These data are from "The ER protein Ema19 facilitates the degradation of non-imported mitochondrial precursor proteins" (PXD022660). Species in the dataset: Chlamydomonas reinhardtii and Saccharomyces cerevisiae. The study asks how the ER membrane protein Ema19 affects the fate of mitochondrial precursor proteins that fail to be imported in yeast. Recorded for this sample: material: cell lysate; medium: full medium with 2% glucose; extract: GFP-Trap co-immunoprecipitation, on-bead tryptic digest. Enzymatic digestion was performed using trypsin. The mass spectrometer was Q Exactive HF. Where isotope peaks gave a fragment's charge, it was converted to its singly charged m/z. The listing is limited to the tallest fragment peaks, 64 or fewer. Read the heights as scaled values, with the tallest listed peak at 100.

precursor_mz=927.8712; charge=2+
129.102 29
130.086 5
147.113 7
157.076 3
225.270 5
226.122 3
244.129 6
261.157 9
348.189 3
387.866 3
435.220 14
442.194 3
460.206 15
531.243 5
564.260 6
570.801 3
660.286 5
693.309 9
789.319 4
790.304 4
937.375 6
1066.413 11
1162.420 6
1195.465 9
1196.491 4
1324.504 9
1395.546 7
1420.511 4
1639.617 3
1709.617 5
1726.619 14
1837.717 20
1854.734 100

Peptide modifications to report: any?
No, there is none to report.

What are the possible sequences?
{"KSEDAEEEEDEESSNK": "99%"}

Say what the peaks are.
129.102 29 y1-18
130.086 5 y1-17
147.113 7 y1
157.076 3 ?
225.270 5 ?
226.122 3 ?
244.129 6 y2-17
261.157 9 y2
348.189 3 y3
387.866 3 ?
435.220 14 y4
442.194 3 b4-18
460.206 15 b4
531.243 5 b5
564.260 6 y5
570.801 3 ?
660.286 5 b6
693.309 9 y6
789.319 4 b7
790.304 4 ?
937.375 6 y8
1066.413 11 y9
1162.420 6 b10
1195.465 9 y10
1196.491 4 ?
1324.504 9 y11
1395.546 7 y12
1420.511 4 b12
1639.617 3 y14
1709.617 5 y15-17
1726.619 14 y15
1837.717 20 ?
1854.734 100 parent